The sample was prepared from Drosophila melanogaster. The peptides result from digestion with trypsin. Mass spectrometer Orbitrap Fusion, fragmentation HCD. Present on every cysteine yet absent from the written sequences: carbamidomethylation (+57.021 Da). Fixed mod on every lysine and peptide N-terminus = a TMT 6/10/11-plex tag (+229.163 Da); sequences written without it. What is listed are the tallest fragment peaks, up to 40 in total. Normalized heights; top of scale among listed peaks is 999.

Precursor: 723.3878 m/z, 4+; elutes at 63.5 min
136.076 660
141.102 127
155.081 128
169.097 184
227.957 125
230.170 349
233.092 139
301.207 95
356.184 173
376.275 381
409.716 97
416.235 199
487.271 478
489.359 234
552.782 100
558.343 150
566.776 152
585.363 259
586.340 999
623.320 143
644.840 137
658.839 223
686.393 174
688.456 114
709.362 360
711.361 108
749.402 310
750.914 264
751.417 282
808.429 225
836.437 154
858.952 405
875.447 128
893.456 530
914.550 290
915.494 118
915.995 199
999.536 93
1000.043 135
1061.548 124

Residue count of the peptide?
Residue count: 23.

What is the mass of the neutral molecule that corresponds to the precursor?
It is 2889.522 Da, since (m/z − 1.00728) × 4 gives that value.

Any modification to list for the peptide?
No modifications to list.

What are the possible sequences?
ADAVYSGPALTDESDRVPEAQLK (confidence 99%)

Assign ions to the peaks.
Y immonium 136.076
internal PA-CO 141.102
internal GP 155.081
internal PA 169.097
tag ion 230.170
b1 301.207
y1 376.275
b2 416.235
b3 487.271
y2 489.359
a4 558.343
y8++ 585.363
b4 586.340
y10++ 686.393
y4 688.456
b5 749.402
y11++ 750.914
y11++ 13C 751.417
y12++ 808.429
b6 836.437
y13++ 858.952
b7-H2O 875.447
b7 893.456
y6 914.550
y14++ 915.494
y14++ 13C 915.995
y16++ 999.536
y16++ 13C 1000.043
b9 1061.548

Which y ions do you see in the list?
y1, y2, y4, y6, y8, y10, y11, y12, y13, y14 and y16.

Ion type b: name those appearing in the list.
b1, b2, b3, b4, b5, b6, b7 and b9.

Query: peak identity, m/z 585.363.
m/z 585.363 represents y8++, namely the last 8 residues (RVPEAQLK), charge 2+.

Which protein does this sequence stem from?
Pericardine (prc, Q9U617), residues 1478 to 1500.